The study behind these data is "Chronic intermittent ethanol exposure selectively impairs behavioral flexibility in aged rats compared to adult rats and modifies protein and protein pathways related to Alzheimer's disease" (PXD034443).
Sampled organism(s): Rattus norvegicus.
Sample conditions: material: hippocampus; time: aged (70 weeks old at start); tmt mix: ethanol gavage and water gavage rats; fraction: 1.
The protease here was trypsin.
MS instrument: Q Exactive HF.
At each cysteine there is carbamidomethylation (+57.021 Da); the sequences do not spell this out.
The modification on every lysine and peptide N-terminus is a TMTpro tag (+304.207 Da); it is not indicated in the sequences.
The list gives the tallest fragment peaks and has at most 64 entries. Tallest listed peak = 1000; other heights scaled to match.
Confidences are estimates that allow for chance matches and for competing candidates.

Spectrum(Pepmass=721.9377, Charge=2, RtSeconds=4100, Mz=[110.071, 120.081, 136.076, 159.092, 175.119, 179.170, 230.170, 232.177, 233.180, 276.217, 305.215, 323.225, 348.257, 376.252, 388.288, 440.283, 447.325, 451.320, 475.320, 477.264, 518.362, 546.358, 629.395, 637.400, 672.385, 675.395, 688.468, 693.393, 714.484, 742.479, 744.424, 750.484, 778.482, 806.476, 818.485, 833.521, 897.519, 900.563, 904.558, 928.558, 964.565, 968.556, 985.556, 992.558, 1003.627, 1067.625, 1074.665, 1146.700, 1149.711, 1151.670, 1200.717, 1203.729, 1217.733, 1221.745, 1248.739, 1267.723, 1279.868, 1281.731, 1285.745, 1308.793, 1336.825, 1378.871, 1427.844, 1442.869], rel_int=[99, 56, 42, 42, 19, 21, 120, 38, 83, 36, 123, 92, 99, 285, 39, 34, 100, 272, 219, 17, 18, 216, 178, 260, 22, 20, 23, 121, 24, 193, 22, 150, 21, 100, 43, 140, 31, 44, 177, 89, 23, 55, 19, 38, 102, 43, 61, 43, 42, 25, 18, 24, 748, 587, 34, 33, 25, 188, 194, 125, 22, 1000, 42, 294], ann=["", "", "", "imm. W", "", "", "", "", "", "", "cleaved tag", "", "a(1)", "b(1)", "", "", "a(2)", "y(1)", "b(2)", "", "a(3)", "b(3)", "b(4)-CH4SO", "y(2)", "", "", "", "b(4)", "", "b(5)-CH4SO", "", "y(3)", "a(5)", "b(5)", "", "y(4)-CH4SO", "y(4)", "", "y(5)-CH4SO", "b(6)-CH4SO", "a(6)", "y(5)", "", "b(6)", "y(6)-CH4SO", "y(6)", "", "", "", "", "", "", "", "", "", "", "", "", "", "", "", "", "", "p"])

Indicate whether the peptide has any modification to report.
Yes, report oxidation on M4.

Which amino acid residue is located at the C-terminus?
That is lysine (K).

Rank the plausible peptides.
1. AVAM(+15.99)LWK, 99%

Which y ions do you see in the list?
y1, y2, y3, y4, y5 and y6.

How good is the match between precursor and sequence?
We calculate m/z 721.9379, so the error is -0.3 ppm.

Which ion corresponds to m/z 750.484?
At m/z 750.484: y(3), corresponding to the last 3 residues (LWK), charge 1+.

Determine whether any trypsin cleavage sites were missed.
None present.